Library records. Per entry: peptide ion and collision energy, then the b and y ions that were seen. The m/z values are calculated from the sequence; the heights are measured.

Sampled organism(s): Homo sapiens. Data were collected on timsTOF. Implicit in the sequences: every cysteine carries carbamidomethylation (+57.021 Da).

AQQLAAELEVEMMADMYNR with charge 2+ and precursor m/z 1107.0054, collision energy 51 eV
328.162; 100 [b3]
441.246; 72 [b4]
452.225; 57 [y3]
512.283; 46 [b5]
583.266; 66 [y4]
583.320; 77 [b6]
698.293; 40 [y5]
712.362; 76 [b7]
769.330; 19 [y6]
825.446; 23 [b8]
900.370; 62 [y7]
954.489; 31 [b9]
1031.411; 72 [y8]
1053.557; 55 [b10]
1160.453; 41 [y9]
1182.600; 32 [b11]
1388.564; 37 [y11]

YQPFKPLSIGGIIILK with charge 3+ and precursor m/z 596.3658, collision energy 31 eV
292.129; 37 [b2]
486.365; 29 [y4]
626.424; 56 [y12(2+)]
656.471; 23 [y6]
664.345; 44 [b5]
713.492; 15 [y7]
748.484; 100 [y14(2+)]
913.608; 45 [y9]
1026.692; 46 [y10]
1123.745; 33 [y11]

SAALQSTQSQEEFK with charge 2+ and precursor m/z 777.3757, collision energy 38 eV
343.198; 56 [b4]
471.256; 46 [b5]
552.266; 100 [y4]
558.288; 95 [b6]
680.325; 58 [y5]
767.357; 21 [y6]
874.427; 10 [b9]
895.416; 38 [y7]
996.463; 62 [y8]
1083.495; 47 [y9]
1131.528; 8 [b11]
1211.554; 84 [y10]
1324.638; 46 [y11]

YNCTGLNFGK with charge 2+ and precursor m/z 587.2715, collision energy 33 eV
278.114; 39 [b2]
351.203; 35 [y3]
438.144; 55 [b3]
465.246; 29 [y4]
578.330; 37 [y5]
635.351; 60 [y6]
709.297; 46 [b6]
736.399; 35 [y7]
823.340; 23 [b7]
896.429; 100 [y8]
1010.472; 13 [y9]

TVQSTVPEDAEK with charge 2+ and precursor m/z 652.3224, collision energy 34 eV
329.182; 25 [b3]
416.214; 4 [b4]
462.219; 19 [y4]
591.262; 31 [y5]
616.330; 18 [b6]
688.315; 100 [y6]
787.383; 16 [y7]
888.431; 19 [y8]
957.452; 15 [b9]
975.463; 22 [y9]
1103.521; 20 [y10]

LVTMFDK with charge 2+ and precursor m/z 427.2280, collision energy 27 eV
262.140; 68 [y2]
409.208; 100 [y3]
540.249; 10 [y4]
641.296; 27 [y5]
740.365; 38 [y6]